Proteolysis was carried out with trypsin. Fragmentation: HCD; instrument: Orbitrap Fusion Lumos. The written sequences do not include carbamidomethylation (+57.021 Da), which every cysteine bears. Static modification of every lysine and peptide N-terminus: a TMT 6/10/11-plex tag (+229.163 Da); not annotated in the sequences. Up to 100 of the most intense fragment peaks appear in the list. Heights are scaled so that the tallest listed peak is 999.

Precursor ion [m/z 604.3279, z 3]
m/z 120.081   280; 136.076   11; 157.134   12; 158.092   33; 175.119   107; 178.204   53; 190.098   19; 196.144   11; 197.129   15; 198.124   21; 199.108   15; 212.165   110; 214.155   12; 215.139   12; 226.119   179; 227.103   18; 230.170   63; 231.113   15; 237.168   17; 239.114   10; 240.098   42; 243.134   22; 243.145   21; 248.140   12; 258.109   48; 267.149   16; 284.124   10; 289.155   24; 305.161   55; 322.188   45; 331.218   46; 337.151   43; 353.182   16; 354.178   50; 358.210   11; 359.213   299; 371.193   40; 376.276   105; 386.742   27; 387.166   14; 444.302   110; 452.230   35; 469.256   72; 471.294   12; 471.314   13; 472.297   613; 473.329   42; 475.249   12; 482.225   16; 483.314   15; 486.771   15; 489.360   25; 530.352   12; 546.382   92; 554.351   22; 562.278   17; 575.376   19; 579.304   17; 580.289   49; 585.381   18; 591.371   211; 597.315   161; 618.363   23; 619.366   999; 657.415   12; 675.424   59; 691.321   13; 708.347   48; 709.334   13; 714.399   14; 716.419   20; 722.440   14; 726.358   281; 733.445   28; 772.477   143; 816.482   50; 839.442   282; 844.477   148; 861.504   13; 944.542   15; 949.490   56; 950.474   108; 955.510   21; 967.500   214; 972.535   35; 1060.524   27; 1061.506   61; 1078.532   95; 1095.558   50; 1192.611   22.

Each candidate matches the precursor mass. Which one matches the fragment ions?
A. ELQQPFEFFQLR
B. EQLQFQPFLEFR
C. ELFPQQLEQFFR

C.

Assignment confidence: 0.99
Peak assignments: {"immonium F": 120.081, "y1-17": 158.092, "y1": 175.119, "int. PQ-28": 198.124, "int. LE-28": 215.139, "int. PQ": 226.119, "intact tag": 230.170, "int. EQ-18": 240.098, "int. LE": 243.134, "int. EQ": 258.109, "y2-17": 305.161, "y2": 322.188, "a1": 331.218, "int. QLE-18": 353.182, "int. PQQ": 354.178, "int. LFP": 358.210, "b1": 359.213, "int. QLE": 371.193, "a2": 444.302, "y3-17": 452.230, "y3": 469.256, "b2": 472.297, "y7-18^2": 475.249, "y4-18": 579.304, "y4-17": 580.289, "a3": 591.371, "y4": 597.315, "b3": 619.366, "y5-18": 708.347, "y5-17": 709.334, "b4": 716.419, "y5": 726.358, "a5": 816.482, "y6": 839.442, "b5": 844.477, "a6": 944.542, "y7-18": 949.490, "y7-17": 950.474, "b6-17": 955.510, "y7": 967.500, "b6": 972.535, "y8-17": 1078.532, "y8": 1095.558, "y9": 1192.611}